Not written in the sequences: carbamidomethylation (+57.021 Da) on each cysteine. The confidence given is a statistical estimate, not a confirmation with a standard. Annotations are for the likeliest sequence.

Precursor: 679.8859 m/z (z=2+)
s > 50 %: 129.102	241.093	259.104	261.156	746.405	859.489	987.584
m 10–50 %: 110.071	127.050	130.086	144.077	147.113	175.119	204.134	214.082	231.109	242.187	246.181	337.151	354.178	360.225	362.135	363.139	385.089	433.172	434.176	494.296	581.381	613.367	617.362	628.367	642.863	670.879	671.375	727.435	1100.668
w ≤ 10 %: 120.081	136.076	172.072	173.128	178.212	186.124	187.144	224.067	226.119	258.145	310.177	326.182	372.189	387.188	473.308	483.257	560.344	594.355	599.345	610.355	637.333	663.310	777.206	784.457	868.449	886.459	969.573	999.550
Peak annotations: -
Interpretation: not identified
Measured neutral mass: 1357.757 Da

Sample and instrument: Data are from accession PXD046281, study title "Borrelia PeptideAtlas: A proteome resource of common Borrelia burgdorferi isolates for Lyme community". In terms of species, the sample is from Borreliella burgdorferi. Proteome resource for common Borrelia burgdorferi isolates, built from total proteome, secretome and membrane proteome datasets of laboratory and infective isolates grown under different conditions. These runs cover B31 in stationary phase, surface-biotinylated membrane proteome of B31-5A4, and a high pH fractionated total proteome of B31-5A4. Experimental condition: run type: fraction series; strain: B31-5A4; extract: total proteome, high pH reversed-phase fractionation; fraction: fraction 5.